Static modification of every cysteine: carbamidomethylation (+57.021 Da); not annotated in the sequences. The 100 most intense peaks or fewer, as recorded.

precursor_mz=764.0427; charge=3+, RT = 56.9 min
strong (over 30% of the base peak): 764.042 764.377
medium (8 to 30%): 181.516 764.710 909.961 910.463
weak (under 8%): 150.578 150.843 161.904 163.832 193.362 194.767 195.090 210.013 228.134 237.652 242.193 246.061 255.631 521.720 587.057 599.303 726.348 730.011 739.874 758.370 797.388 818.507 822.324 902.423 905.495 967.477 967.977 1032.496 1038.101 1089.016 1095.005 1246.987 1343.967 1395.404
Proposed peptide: INEDPKDAMLREFQDEIAR (0.90)
PTMs: none
Formula: C97H156N28O34S
Share of listed intensity explained: 79%
Bond coverage: 6 of 18
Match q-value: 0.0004
Neutral mass: 2289.106 Da
Order taken from the database: P5-K6, A8-R19
Peaks accounted for: prec+++ 13C 764.377; prec+++ 764.042; prec+++ 13C2 764.710; y_15++ 909.961; y_15++ 13C 910.463; y_18+++ 726.348; y_18++ 1089.016; prec-NH3+++ 758.370; y_12++ 739.874; y_13++ 797.388; y_16++ 967.477; y_16++ 13C 967.977; b_2 228.134

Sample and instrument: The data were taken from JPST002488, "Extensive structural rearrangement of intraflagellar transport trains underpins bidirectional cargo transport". organism=Chlamydomonas reinhardtii. Conditions of this sample: strain: CC-4422 (dhc1b-3, mt+); genotype: dhc1b-3 temperature-sensitive dynein-2 heavy chain mutant; material: cilia; treatment: 34 °C for 10 hours, in situ DSSO cross-linking; medium: Tris-acetate-phosphate (TAP); extract: DSSO cross-linked peptides, size exclusion chromatography fraction; fraction: SEC C4. Cleavage enzyme: trypsin. MS instrument: Orbitrap Eclipse.